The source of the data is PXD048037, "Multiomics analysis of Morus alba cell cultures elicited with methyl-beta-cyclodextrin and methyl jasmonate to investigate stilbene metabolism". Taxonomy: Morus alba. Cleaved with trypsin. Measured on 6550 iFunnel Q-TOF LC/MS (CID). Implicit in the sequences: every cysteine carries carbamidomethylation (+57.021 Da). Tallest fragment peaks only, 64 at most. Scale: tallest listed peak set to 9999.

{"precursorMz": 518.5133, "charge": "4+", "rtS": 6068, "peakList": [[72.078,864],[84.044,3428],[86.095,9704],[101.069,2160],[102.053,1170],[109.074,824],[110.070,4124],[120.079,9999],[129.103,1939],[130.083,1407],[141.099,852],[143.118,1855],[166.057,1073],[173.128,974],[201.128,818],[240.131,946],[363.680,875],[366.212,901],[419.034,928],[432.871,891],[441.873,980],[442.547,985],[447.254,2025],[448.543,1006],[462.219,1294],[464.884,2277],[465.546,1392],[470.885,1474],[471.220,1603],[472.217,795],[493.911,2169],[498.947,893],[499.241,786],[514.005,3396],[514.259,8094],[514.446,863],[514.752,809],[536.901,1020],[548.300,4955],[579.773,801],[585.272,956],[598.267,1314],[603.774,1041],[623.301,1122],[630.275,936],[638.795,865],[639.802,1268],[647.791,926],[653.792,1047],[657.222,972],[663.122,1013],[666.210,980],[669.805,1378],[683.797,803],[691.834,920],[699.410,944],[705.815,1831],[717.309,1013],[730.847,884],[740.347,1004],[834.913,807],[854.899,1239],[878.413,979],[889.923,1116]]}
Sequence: unknown